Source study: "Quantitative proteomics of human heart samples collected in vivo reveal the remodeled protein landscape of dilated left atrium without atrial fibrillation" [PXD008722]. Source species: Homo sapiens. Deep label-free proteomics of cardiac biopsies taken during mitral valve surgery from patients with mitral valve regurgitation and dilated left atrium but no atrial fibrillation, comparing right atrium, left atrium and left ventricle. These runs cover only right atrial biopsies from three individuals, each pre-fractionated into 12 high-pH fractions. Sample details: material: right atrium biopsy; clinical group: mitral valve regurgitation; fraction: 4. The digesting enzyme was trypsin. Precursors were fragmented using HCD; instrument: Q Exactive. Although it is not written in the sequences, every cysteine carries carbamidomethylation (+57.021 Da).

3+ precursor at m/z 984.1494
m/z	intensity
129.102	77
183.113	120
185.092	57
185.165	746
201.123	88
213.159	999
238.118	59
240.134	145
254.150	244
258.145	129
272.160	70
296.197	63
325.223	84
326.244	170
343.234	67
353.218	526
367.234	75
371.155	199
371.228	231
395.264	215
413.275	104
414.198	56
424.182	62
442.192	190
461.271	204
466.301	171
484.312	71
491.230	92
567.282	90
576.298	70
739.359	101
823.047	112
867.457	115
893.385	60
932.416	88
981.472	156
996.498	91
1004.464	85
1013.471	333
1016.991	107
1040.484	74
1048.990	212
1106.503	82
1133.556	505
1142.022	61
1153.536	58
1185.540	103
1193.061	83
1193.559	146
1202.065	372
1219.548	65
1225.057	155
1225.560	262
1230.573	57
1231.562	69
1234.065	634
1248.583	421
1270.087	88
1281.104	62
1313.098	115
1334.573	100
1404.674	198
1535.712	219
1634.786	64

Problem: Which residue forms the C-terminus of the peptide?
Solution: Lysine, i.e. K.

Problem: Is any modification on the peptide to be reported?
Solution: Yes. Modification list: oxidation on M12 and deamidation on N18.

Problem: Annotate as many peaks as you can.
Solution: 461.271 -> y4+, 576.298 -> y5+ +D, 739.359 -> y6+ +Y, 867.457 -> y7+ +K, 996.498 -> y8+ +E, 1133.556 -> y9+ +H, 567.282 -> y9++, 1248.583 -> y10+ +N(deam), 1404.674 -> y12+ +GV, 1535.712 -> y13+ +M, 1634.786 -> y14+ +V, 1013.471 -> y17++ +PM(ox)F, 1048.990 -> y18++ +A, 1106.503 -> y19++ +D, 1142.022 -> y20++ +A, 1185.540 -> y21++ +S, 1234.065 -> y22++ +P, 1313.098 -> y24++ +SA, 213.159 -> b2+ +VI, 326.244 -> b3+ +I, 413.275 -> b4+ +S, 484.312 -> b5+ +A, 129.102 -> y1-H2O+, 1230.573 -> y10-H2O+, 1231.562 -> y10-NH3+, 981.472 -> y17-CH4SO++, 1004.464 -> y17-H2O++, 1016.991 -> y18-CH4SO++, 1040.484 -> y18-NH3++, 1153.536 -> y21-CH4SO++, 1202.065 -> y22-CH4SO++, 1225.057 -> y22-H2O++, 1225.560 -> y22-NH3++, 1281.104 -> y24-CH4SO++, 395.264 -> b4-H2O+, 466.301 -> b5-H2O+, 185.165 -> a2+, 183.113 -> int(IS-H2O), 185.092 -> int(PS), 201.123 -> int(IS), 240.134 -> int(EK-H2O), 254.150 -> int(ISA-H2O), 258.145 -> int(EK), 272.160 -> int(ISA), 371.155 -> int(PSAD), 442.192 -> int(PSADA), 491.230 -> int(PM(ox)FV)

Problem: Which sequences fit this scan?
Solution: VIISAPSADAPM(ox)FVMGVN(deam)HEKYDNSLK
How sure: very likely, 95%

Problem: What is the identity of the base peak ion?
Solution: The ion observed at m/z 213.159 is b2+. It represents the first 2 residues (VI), charge 1+.

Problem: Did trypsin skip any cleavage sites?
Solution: 1, C-terminal to K21.

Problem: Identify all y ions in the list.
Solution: y4, y5, y6, y7, y8, y9, y10, y12, y13, y14, y17, y18, y19, y20, y21, y22 and y24.

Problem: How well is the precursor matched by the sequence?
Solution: The theoretical m/z is 984.1490, which gives an error of +0.4 ppm.